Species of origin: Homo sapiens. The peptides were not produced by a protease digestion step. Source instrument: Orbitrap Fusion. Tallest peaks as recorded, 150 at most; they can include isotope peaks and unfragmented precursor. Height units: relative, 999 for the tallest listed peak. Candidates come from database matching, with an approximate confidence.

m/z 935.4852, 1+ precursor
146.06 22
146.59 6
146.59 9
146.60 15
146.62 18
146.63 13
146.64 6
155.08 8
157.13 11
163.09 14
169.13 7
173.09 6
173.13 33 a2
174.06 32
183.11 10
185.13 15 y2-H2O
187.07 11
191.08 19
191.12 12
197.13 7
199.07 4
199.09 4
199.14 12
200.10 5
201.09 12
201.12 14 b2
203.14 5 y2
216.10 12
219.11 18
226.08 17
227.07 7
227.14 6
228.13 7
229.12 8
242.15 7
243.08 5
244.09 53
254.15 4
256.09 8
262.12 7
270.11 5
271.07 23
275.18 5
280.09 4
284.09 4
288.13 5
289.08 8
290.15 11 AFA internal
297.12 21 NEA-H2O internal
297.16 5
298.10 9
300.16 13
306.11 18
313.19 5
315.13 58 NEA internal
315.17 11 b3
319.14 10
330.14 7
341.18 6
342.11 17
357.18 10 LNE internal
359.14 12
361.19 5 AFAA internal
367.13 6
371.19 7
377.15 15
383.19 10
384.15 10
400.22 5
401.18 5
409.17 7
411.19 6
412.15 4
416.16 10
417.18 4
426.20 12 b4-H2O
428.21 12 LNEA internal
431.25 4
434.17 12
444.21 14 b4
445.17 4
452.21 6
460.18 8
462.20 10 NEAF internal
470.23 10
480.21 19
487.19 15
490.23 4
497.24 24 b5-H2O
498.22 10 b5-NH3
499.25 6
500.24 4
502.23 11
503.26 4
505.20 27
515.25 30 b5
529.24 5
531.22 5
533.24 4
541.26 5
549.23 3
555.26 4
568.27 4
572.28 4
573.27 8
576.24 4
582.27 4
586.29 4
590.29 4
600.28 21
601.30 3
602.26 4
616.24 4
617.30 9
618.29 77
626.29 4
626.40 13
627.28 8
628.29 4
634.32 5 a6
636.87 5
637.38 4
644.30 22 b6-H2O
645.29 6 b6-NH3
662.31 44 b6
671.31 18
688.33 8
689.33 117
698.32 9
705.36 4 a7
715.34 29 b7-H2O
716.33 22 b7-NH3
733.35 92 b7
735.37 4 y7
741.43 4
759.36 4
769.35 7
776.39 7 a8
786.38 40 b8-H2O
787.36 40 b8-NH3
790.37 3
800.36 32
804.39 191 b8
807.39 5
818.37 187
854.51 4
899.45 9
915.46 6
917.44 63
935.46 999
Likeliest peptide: SLNEAFAAL (99%)
Modified residues: none | Theoretical neutral mass: 934.4760 Da | Backbone bonds with an ion: 7 of 8 | Measured neutral mass: 934.478 Da